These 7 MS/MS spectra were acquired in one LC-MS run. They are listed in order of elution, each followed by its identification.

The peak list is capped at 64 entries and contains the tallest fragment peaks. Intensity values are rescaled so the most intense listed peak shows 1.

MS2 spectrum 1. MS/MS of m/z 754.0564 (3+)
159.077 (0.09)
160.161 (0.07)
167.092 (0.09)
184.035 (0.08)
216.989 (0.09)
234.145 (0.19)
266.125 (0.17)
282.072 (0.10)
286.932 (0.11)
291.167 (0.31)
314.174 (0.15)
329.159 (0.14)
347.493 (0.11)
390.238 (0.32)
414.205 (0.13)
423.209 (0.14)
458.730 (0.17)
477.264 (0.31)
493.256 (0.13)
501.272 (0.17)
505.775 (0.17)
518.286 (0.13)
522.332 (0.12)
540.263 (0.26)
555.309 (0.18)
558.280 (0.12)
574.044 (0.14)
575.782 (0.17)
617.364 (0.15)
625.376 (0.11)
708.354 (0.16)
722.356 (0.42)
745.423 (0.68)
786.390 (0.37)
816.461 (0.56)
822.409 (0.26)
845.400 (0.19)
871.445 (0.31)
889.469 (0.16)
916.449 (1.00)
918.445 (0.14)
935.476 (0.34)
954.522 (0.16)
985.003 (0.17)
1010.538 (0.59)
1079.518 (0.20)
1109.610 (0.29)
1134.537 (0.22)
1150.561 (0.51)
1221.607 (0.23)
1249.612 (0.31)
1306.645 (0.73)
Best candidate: RGDIGSTSAAYAVGHAGAVQVGSK as its M+1 isotope
Estimated probability: 99%
PTMs: none; Matched intensity: 76%; Cleavages seen: 15 of 23
Marked peaks: 234.145 y2 | 291.167 y3 | 390.238 y4 | 617.364 y6 | 745.423 y8 | 816.461 y9 | 477.264 y10 2+ | 1010.538 y11 | 505.775 y11 2+ | 1109.610 y12 | 555.309 y12 2+ | 329.159 b3 | 423.209 b9 2+ | 916.449 b10 | 458.730 b10 2+ | 1079.518 b11 | 540.263 b11 2+ | 1150.561 b12 | 575.782 b12 2+ | 1249.612 b13 | 1306.645 b14 | 722.356 b15 2+ | 786.390 b17 2+ | 871.445 b19 2+ | 935.476 b20 2+ | 985.003 b21 2+ | 501.272 y5-NH3 | 414.205 b9-H2O 2+ | 159.077 internal SA | 266.125 internal GHA

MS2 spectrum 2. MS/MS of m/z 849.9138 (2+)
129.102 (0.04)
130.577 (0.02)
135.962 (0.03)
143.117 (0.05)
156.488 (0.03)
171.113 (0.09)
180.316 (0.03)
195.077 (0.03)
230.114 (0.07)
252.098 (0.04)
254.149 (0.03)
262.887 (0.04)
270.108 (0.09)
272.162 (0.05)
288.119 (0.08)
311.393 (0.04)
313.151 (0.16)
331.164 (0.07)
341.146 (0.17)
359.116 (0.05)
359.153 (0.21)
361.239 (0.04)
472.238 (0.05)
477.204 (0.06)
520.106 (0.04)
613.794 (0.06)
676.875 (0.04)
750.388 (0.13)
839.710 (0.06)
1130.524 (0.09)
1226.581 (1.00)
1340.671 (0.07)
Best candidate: ETGAIPTYDFQASAAR as its M+1 isotope
Estimated probability: 90%
PTMs: none; Matched intensity: 64%; Cleavages seen: 4 of 15
Marked peaks: 750.388 y7 | 1226.581 y11 | 613.794 y11 2+ | 288.119 b3 | 359.153 b4 | 472.238 b5 | 270.108 b3-H2O | 341.146 b4-H2O | 331.164 a4 | 230.114 internal TGA

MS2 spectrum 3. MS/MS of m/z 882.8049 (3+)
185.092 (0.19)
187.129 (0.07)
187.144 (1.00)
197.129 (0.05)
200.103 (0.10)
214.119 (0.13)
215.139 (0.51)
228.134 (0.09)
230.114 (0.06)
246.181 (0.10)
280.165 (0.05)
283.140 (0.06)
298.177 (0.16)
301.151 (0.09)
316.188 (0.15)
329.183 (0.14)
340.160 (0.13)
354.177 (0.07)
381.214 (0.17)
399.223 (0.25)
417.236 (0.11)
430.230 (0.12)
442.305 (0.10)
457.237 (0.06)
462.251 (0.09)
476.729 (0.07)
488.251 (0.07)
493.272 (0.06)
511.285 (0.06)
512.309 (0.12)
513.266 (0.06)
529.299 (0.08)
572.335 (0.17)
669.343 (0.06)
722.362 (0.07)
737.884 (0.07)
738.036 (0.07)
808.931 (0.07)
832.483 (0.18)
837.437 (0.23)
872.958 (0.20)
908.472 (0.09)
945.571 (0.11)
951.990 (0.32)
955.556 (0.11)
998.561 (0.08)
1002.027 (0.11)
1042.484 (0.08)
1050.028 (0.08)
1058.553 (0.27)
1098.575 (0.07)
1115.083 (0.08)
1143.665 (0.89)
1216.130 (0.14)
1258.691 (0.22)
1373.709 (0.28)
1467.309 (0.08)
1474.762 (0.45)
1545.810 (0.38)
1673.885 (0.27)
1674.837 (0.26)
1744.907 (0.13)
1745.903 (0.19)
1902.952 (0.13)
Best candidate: TITTLNVSAAGAATDDPTIEKLSEVK as its M+1 isotope
Estimated probability: 99%
PTMs: none; Matched intensity: 79%; Cleavages seen: 18 of 25
Marked peaks: 246.181 y2 | 462.251 y4 | 832.483 y7 | 945.571 y8 | 1143.665 y10 | 572.335 y10 2+ | 1258.691 y11 | 1373.709 y12 | 1474.762 y13 | 737.884 y13 2+ | 1545.810 y14 | 808.931 y15 2+ | 1673.885 y16 | 837.437 y16 2+ | 1744.907 y17 | 872.958 y17 2+ | 908.472 y18 2+ | 1902.952 y19 | 951.990 y19 2+ | 1058.553 y21 2+ | 1115.083 y22 2+ | 1216.130 y24 2+ | 215.139 b2 | 316.188 b3 | 417.236 b4 | 1050.028 y21-NH3 2+ | 197.129 b2-H2O | 298.177 b3-H2O | 399.223 b4-H2O | 512.309 b5-H2O | 187.144 a2 | 200.103 internal AAG | 214.119 internal NV | 228.134 internal LN | 230.114 internal SAA | 283.140 internal NVS-H2O | 301.151 internal NVS | 329.183 internal TLN | 430.230 internal TTLN | 1745.903 y17 13C

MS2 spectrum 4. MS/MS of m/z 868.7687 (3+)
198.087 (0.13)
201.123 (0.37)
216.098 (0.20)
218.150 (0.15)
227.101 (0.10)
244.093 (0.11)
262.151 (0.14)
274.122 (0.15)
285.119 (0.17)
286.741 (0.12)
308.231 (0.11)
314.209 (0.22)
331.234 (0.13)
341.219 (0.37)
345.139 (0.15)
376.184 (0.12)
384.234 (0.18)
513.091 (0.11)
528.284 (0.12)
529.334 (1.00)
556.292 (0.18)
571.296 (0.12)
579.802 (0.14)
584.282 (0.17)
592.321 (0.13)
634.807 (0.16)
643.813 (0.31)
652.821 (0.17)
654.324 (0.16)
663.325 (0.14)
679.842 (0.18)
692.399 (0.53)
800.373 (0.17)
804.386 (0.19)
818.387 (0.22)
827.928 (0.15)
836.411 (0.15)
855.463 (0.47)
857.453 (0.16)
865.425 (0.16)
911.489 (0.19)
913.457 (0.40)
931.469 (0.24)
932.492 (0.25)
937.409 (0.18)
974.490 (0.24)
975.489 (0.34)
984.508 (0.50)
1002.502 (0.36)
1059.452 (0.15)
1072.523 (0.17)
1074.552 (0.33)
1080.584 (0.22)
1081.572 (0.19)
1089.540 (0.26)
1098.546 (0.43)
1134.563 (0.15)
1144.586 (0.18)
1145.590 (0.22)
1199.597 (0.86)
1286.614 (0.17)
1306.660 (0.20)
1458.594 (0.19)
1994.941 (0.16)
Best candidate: EFGIHSFLASNTVTNEYYPTLAK as its M+2 isotope
Estimated probability: 99%
PTMs: none; Matched intensity: 56%; Cleavages seen: 14 of 22
Marked peaks: 218.150 y2 | 331.234 y3 | 529.334 y5 | 692.399 y6 | 855.463 y7 | 984.508 y8 | 1098.546 y9 | 1199.597 y10 | 836.411 y15 2+ | 584.282 b5 | 818.387 b7 | 931.469 b8 | 1002.502 b9 | 1089.540 b10 | 652.821 b12 2+ | 201.123 y2-NH3 | 314.209 y3-NH3 | 800.373 b7-H2O | 913.457 b8-H2O | 1286.614 b12-H2O | 643.813 b12-H2O 2+ | 865.425 b16-H2O 2+ | 556.292 a5 | 198.087 internal NT-H2O | 216.098 internal NT | 244.093 internal NE | 345.139 internal TNE

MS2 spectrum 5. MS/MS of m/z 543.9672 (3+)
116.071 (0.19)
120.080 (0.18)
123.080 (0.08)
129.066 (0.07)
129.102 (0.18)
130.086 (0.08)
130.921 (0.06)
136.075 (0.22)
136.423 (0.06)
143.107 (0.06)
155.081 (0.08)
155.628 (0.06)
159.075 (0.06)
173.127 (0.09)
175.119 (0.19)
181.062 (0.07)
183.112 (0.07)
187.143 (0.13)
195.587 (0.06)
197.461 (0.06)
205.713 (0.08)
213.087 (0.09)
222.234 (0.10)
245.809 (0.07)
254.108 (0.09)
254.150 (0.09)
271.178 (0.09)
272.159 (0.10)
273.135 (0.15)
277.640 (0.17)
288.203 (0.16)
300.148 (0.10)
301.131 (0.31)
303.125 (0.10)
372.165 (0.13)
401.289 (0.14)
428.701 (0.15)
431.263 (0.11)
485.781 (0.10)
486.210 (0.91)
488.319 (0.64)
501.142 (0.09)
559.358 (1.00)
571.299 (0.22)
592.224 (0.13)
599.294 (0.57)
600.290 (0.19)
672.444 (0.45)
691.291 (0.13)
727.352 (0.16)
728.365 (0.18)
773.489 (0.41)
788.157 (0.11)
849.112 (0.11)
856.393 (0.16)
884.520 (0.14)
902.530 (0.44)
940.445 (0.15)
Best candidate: HYANIQETLASLLR as its M+1 isotope
Estimated probability: 99%
PTMs: none; Matched intensity: 66%; Cleavages seen: 12 of 13
Marked peaks: 175.119 y1 | 288.203 y2 | 401.289 y3 | 488.319 y4 | 559.358 y5 | 672.444 y6 | 773.489 y7 | 902.530 y8 | 301.131 b2 | 372.165 b3 | 486.210 b4 | 599.294 b5 | 300.148 b5 2+ | 727.352 b6 | 856.393 b7 | 428.701 b7 2+ | 271.178 y2-NH3 | 884.520 y8-H2O | 273.135 a2 | 571.299 a5 | 159.075 internal AS | 254.150 internal LAS-H2O | 272.159 internal LAS | 136.075 Y immonium

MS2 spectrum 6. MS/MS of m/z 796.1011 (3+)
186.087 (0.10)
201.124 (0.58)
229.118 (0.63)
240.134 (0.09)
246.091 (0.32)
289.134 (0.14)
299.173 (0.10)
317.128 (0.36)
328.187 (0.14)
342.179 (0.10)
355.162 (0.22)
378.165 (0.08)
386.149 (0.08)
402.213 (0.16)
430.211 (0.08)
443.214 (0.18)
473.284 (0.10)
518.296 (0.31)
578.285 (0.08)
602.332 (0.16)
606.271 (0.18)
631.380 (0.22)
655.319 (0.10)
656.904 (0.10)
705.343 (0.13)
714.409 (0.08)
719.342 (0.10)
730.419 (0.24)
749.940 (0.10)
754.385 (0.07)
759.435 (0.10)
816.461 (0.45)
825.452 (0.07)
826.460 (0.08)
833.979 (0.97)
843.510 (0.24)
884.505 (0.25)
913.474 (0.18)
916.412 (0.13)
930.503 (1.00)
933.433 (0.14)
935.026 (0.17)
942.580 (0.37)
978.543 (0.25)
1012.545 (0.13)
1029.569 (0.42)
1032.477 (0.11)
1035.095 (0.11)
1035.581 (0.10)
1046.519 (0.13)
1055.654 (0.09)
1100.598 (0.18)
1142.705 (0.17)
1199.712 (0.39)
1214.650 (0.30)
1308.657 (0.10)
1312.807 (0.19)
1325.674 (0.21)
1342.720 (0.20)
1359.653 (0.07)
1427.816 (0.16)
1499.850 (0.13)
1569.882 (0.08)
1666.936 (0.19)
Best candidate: MGGALSTTPAADLGSIVIKEALNR as its M+1 isotope
Estimated probability: 99%
PTMs: none; Matched intensity: 55%; Cleavages seen: 18 of 23
Marked peaks: 473.284 y4 | 602.332 y5 | 730.419 y6 | 843.510 y7 | 942.580 y8 | 1055.654 y9 | 1142.705 y10 | 1199.712 y11 | 1312.807 y12 | 656.904 y12 2+ | 1427.816 y13 | 714.409 y13 2+ | 749.940 y14 2+ | 1569.882 y15 | 1666.936 y16 | 833.979 y16 2+ | 884.505 y17 2+ | 935.026 y18 2+ | 978.543 y19 2+ | 1035.095 y20 2+ | 246.091 b3 | 317.128 b4 | 430.211 b5 | 719.342 b8 | 825.452 y16-NH3 2+ | 289.134 a4 | 186.087 internal GGA | 201.124 internal LS | 229.118 internal DL | 240.134 internal PAA | 299.173 internal ALN | 355.162 internal PAAD

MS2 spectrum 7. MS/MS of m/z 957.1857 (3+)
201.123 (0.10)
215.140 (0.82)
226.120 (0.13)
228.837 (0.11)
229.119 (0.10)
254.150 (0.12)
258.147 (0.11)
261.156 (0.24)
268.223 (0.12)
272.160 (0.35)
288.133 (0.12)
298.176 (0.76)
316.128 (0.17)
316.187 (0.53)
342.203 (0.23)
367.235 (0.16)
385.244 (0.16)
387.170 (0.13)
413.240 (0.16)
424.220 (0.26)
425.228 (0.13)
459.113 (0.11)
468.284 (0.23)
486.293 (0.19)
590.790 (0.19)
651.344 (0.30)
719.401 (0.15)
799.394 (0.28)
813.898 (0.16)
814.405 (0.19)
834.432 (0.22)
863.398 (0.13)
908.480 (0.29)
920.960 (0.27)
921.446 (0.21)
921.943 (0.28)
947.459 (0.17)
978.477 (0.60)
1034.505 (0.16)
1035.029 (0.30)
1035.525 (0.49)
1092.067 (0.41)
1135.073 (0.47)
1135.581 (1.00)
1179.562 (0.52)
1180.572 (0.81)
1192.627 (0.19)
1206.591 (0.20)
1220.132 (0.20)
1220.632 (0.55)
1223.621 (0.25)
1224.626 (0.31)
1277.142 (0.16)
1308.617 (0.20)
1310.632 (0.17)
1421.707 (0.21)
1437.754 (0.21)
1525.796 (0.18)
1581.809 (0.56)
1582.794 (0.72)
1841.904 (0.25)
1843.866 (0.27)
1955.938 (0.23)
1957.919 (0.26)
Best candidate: TITIGISLLDC[+57.0215]VGSTLSEVKENIYNK as its M+2 isotope
Estimated probability: 90%
PTMs: carbamidomethylation on C11; Matched intensity: 56%; Cleavages seen: 15 of 25
Marked peaks: 261.156 y2 | 424.220 y3 | 651.344 y5 | 908.480 y7 | 1223.621 y10 | 1437.754 y12 | 1581.809 y14 | 920.960 y16 2+ | 1955.938 y17 | 978.477 y17 2+ | 1035.029 y18 2+ | 1135.073 y20 2+ | 1220.132 y22 2+ | 215.140 b2 | 316.187 b3 | 486.293 b5 | 1206.591 y10-NH3 | 298.176 b3-H2O | 468.284 b5-H2O | 254.150 internal TIG-H2O | 258.147 internal GIS | 272.160 internal TIG | 342.203 internal LLD | 385.244 internal ITIG | 1035.525 y18 2+ 13C | 1135.581 y20 2+ 13C | 1220.632 y22 2+ 13C | 1224.626 y10 13C

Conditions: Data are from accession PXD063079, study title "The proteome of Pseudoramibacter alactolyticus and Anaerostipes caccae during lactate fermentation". Species listed for the study: Anaerostipes caccae and Pseudoramibacter alactolyticus. Mid-exponential cell pellets lysed by bead beating in deoxycholate/B-PER, TCA precipitation, reduction/alkylation, trypsin digestion, C18 tip cleanup; label-free nanoLC-MS/MS on Q Exactive, C18, positive mode, Top10 DDA. The sample: material: cells; time: mid-exponential phase. For digestion, trypsin was used. Acquisition details: instrument Q Exactive, fragmentation HCD.